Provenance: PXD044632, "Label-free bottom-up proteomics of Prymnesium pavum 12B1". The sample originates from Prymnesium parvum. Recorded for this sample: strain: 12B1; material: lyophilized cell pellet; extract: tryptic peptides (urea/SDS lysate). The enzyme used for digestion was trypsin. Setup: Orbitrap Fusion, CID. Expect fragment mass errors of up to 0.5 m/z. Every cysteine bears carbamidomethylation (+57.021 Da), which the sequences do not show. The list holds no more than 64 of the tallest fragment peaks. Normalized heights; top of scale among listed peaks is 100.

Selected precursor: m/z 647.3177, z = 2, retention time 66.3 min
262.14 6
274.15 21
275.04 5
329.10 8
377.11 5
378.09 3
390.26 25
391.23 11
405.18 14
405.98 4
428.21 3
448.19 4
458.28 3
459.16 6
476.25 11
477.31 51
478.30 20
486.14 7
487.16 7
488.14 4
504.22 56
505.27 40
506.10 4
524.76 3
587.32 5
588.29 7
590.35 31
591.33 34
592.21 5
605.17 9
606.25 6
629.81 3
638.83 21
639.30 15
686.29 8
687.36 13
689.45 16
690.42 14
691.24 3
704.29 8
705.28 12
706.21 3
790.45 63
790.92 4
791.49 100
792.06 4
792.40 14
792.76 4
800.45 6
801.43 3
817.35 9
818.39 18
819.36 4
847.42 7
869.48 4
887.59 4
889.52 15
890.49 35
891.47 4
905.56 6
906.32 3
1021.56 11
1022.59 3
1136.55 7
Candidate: TGDMVTVISGADK
Confidence: secure, 99%
PTMs: none
Chemical formula: C53H92N14O21S
Monoisotopic mass: 1292.6282 Da
Share of listed intensity explained: 47%
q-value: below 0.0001
From protein: KOW domain-containing protein (AB1Y20_008694, A0AB34IRV6)
Location: 40-52
Interpreted peaks:
  262.14 y2
  274.15 b3
  377.11 a4
  390.26 y4
  405.18 b4
  405.98 b4 M+1
  459.16 y5-H2O
  476.25 a5
  477.31 y5
  478.30 y5 M+1
  486.14 b5-H2O
  504.22 b5
  587.32 b6-H2O
  590.35 y6
  605.17 b6
  639.30 precursor-NH3^2
  686.29 b7-H2O
  689.45 y7
  704.29 b7
  790.45 y8
  817.35 b8
  889.52 y9